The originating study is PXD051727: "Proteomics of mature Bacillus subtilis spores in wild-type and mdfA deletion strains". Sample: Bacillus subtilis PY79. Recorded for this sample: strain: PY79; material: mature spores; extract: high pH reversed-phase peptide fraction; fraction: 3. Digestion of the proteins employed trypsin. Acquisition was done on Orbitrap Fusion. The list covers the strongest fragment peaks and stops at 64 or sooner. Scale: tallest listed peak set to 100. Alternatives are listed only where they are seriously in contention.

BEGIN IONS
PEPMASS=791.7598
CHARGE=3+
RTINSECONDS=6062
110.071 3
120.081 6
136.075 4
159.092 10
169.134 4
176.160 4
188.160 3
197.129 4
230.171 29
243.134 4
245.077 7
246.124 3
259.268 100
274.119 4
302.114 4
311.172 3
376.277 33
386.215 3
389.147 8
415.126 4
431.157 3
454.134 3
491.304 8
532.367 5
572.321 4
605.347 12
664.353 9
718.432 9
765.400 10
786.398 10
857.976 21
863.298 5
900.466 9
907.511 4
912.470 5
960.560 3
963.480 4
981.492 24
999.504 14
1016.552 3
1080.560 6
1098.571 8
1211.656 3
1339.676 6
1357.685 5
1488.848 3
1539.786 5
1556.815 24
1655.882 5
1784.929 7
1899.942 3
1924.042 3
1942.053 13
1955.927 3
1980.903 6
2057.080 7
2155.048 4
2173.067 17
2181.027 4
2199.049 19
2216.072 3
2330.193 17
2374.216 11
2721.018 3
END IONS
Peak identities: 376.28 [y1 +K(+229.16)] | 491.30 [y2 +D] | 605.35 [y3 +N] | 718.43 [y4 +L] | 664.35 [b4] | 765.40 [b5 +T] | 912.47 [b6 +F] | 999.50 [b7 +S] | 1098.57 [b8 +V] | 1211.66 [b9 +L] | 1016.55 [y7-NH3] | 981.49 [b7-H2O] | 1080.56 [b8-H2O] | 120.08 [F immonium] | 136.08 [Y immonium] | 230.17 [whole tag]
Sequences that fit:
* (+229.16)-VYGDTFSVLEESVLNDK(+229.16) 99%
Modified residues: a TMT 6/10/11-plex tag on the N-terminus and a TMT 6/10/11-plex tag on K17; Theoretical neutral mass: 2372.2517 Da; Error: +2.5 ppm; Intensity explained: 31%; Species: Bacillus subtilis; Residues whose order the peaks leave open: V1-D4, E10-V13